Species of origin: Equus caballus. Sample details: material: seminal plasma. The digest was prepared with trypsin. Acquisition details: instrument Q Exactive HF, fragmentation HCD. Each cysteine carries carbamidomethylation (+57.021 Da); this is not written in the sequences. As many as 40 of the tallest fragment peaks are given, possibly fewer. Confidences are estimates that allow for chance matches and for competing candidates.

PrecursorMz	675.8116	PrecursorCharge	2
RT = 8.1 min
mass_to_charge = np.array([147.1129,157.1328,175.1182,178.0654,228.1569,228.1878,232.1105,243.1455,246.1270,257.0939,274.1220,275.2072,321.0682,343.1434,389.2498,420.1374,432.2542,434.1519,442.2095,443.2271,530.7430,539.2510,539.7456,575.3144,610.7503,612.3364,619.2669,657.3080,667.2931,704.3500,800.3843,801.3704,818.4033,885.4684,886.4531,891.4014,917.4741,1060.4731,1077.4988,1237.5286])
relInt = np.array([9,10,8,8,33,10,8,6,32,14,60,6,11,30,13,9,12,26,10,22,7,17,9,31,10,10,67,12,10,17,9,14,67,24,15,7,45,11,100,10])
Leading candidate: LCCVNEGENKK
Probability: 0.99
Also possible: -
PTMs: only the fixed ones
Error: +1.4 ppm
Bond coverage: 9 of 10
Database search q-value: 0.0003
Taxon: Equus caballus
Residues whose order the peaks leave open: G7-E8
Peak labels:
147.1129,y1+ +K
275.2072,y2+ +K
389.2498,y3+ +N
575.3144,y5+ +GE
704.3500,y6+ +E
818.4033,y7+ +N
917.4741,y8+ +V
1077.4988,y9+ +C
539.2510,y9++
1237.5286,y10+ +C
619.2669,y10++
274.1220,b2+ +LC
434.1519,b3+ +C
800.3843,y7-H2O+
801.3704,y7-NH3+
1060.4731,y9-NH3+
530.7430,y9-NH3++
610.7503,y10-NH3++
246.1270,a2+
667.2931,precursor-NH3++
243.1455,internal NK
321.0682,internal CC
420.1374,internal CCV